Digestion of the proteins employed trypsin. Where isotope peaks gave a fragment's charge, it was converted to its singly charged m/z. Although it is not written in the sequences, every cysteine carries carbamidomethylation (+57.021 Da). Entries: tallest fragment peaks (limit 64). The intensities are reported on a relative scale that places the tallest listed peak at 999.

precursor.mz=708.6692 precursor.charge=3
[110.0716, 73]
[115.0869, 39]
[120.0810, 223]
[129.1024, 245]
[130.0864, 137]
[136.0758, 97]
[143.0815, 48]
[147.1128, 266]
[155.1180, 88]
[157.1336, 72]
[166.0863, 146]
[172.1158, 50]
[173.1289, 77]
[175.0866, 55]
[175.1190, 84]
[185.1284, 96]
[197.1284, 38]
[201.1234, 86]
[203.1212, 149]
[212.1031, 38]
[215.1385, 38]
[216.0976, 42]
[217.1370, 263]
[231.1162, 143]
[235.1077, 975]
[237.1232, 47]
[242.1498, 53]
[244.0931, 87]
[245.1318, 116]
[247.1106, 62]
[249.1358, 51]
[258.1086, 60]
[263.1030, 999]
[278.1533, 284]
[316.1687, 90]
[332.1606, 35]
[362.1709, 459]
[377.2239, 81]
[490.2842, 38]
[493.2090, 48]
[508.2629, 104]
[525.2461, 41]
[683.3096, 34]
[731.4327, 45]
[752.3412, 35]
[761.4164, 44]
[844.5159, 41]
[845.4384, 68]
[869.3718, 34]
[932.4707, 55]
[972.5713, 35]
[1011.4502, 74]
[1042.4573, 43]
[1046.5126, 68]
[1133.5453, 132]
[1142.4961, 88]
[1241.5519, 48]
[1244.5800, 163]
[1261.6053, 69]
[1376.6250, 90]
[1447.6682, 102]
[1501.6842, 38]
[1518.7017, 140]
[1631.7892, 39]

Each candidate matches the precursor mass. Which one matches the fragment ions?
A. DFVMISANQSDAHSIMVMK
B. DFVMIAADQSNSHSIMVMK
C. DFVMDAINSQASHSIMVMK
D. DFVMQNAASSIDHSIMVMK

Option B. b and y ions matched to peaks: 11 for A, 16 for B, 11 for C and 10 for D.

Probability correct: 0.99
Ions assigned:
* 263.10 = b2
* 235.11 = a2
* 362.17 = b3
* 278.15 = y2
* 147.11 = y1
* 217.14 = internal MI-28
* 129.10 = y1-18
* 120.08 = imm F
* 1244.58 = y11-17
* 203.12 = internal VM-28
* 231.12 = internal VM
* 1518.70 = y14
* 130.09 = y1-17
* 1133.55 = y10
* 245.13 = internal MI
* 508.26 = y4
* 1447.67 = y13
* 185.13 = internal IA
* 316.17 = internal MIA
* 1376.63 = y12
* 244.09 = internal DQ
* 201.12 = internal SI
* 377.22 = y3
* 173.13 = internal SI-28
* 110.07 = imm H
* 157.13 = internal IA-28
* 1261.61 = y11
* 845.44 = y7
* 1046.51 = y9
* 258.11 = internal AAD
* 932.47 = y8
* 493.21 = b4
* 143.08 = internal AA
* 216.10 = internal QS
* 1631.79 = y15
* 115.09 = internal AA-28
* 1501.68 = y14-17
* 332.16 = internal SIM